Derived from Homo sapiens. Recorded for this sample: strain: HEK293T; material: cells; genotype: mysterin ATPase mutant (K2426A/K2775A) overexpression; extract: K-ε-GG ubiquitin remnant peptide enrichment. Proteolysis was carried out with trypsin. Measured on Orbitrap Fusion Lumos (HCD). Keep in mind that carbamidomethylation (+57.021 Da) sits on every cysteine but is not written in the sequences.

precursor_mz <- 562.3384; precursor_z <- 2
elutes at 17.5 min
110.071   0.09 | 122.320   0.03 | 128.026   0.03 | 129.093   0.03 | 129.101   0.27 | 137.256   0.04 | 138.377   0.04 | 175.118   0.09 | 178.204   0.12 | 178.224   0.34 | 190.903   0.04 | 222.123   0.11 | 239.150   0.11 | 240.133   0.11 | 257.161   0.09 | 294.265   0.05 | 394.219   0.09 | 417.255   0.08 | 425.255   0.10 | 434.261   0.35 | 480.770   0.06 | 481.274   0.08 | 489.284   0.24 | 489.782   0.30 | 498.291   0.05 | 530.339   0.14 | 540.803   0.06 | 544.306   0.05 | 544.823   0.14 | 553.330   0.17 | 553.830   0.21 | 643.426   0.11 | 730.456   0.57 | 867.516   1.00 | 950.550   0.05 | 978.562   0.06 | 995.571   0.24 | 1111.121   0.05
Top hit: KQHSLLK[+114.0429]R (confidence 0.99)
Mods: a diglycine remnant of ubiquitin on K7; Calculated monoisotopic mass: 1122.6622 Da; Precursor error: +0.1 ppm; Bond coverage: 7 of 7; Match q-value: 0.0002; Species: Homo sapiens; Measured neutral mass: 1122.662 Da; Stretches of unproven order: none
Fragment assignments:
| m/z | ion |
|---|---|
| 110.071 | immonium H |
| 175.118 | y_1+ |
| 239.150 | b_2-H2O+ |
| 240.133 | b_2-NH3+ |
| 257.161 | b_2+ |
| 394.219 | b_3+ |
| 417.255 | y_2+ |
| 425.255 | y_6-H2O++ |
| 434.261 | y_6++ |
| 489.284 | y_7-H2O++ |
| 489.782 | y_7-NH3++ |
| 498.291 | y_7++ |
| 530.339 | y_3+ |
| 553.330 | precursor-H2O++ |
| 553.830 | precursor-NH3++ |
| 643.426 | y_4+ |
| 730.456 | y_5+ |
| 867.516 | y_6+ |
| 995.571 | y_7+ |